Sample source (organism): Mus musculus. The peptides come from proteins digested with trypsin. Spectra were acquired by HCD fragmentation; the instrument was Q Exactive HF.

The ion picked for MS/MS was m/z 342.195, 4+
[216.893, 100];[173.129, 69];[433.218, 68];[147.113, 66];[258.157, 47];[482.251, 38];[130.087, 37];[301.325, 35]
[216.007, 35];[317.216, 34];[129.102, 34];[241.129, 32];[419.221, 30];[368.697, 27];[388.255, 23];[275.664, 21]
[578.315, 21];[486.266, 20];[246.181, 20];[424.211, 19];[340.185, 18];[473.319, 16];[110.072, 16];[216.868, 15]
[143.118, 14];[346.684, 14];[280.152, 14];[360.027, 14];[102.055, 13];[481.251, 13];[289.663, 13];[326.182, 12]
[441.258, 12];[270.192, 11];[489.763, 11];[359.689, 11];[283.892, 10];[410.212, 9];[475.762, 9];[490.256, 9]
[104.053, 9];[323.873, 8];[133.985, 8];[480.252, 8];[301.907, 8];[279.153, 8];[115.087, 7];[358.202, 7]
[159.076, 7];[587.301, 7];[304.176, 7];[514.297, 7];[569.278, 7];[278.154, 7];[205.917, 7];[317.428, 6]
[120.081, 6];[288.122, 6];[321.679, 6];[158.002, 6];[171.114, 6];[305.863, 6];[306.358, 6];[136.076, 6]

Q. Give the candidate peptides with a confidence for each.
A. ARNVHTGELAAVK, probability 0.99

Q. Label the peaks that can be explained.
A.
ion	m/z
b8++	433.218
y1	147.113
y1-NH3	130.087
y3	317.216
y1-H2O	129.102
b7++	368.697
y4	388.255
b5	578.315
y2	246.181
b8-H2O++	424.211
b6++	340.185
Imm-H	110.072
Imm-E	102.055
b9-NH3++	481.251
b5++	289.663
b4	441.258
b9++	489.763
b7-H2O++	359.689

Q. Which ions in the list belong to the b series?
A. b4, b5, b6, b7, b8 and b9.